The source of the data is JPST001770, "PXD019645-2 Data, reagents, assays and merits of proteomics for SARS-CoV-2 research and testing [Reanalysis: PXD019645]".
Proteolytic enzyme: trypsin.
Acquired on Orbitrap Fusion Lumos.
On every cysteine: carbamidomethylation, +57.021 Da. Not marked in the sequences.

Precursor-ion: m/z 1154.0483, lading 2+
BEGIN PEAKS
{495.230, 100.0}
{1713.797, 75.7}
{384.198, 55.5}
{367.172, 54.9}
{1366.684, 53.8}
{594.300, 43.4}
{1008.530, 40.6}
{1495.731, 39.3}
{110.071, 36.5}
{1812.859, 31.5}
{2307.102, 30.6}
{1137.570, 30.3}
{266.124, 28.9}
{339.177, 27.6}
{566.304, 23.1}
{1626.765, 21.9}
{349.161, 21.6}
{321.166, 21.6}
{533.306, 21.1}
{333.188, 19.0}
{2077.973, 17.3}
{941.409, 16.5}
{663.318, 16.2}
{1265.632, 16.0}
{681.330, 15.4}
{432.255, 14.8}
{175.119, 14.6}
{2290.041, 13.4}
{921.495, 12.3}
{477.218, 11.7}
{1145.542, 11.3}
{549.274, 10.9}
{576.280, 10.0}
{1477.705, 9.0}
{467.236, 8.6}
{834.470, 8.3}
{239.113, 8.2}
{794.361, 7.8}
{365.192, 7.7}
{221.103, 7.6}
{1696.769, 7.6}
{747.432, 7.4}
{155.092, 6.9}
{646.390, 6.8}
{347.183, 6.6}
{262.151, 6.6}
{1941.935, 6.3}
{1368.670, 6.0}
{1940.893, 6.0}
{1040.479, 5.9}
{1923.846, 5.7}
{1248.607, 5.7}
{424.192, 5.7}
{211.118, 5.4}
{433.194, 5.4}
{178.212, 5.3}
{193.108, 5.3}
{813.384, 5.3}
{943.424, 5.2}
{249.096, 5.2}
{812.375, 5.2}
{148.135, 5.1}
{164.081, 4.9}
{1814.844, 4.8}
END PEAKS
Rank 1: AGTHQVSMETQESSSTLTVASR (confidence 0.99)
Intensity explained: 82%
Bonds covered: 19 of 21
Fragment ions: 110.071: imm(H), 175.119: y(1), 211.118: int(TH-CO), 221.103: int(TH-H2O), 239.113: int(TH), 262.151: y(2), 266.124: int(HQ), 333.188: y(3), 339.177: a(4), 349.161: b(4)-H2O, 365.192: int(HQV), 367.172: b(4), 424.192: int(GTHQ), 432.255: y(4), 467.236: a(5), 477.218: b(5)-H2O, 495.230: b(5), 533.306: y(5), 566.304: a(6), 576.280: b(6)-H2O, 594.300: b(6), 646.390: y(6), 663.318: b(7)-H2O, 681.330: b(7), 747.432: y(7), 794.361: b(8)-H2O, 812.375: b(8), 813.384: b(8) iso1, 834.470: y(8), 921.495: y(9), 941.409: b(9), 1008.530: y(10), 1137.570: y(11), 1145.542: p-NH3++, 1248.607: y(12)-NH3, 1265.632: y(12), 1366.684: y(13), 1477.705: y(14)-H2O, 1495.731: y(14), 1626.765: y(15), 1696.769: y(16)-NH3, 1713.797: y(16), 1812.859: y(17), 1940.893: y(18), 2077.973: y(19)